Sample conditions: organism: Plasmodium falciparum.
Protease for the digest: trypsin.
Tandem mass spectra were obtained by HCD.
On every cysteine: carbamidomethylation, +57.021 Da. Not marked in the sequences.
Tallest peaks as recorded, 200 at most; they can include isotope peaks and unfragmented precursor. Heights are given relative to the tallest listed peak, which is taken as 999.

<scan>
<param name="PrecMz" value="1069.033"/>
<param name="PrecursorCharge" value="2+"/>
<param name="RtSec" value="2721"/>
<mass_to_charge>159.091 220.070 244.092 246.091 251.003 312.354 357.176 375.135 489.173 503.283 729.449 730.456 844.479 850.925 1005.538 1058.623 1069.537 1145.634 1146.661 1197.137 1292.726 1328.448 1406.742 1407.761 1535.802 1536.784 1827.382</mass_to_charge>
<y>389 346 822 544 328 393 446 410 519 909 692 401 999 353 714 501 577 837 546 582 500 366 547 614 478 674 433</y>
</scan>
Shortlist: {"MNENLENFSTIDLLNELK": 0.90}
Chemical formula: C92H149N23O33S
Monoisotopic mass: 2136.0409 Da
Intensity explained: 58%
Bond coverage: 11 of 17
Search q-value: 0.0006
Precursor neutral mass: 2136.051 Da
Peaks accounted for: [(844.479, "y7+"), (503.283, "y4+"), (1145.634, "y10+"), (244.092, "internal NE"), (729.449, "y6+"), (1406.742, "y12+"), (246.091, "b2+"), (489.173, "b4+"), (1058.623, "y9+"), (1292.726, "y11+"), (1535.802, "y13+"), (357.176, "internal ENL"), (375.135, "b3+"), (730.456, "y6+ isotope")]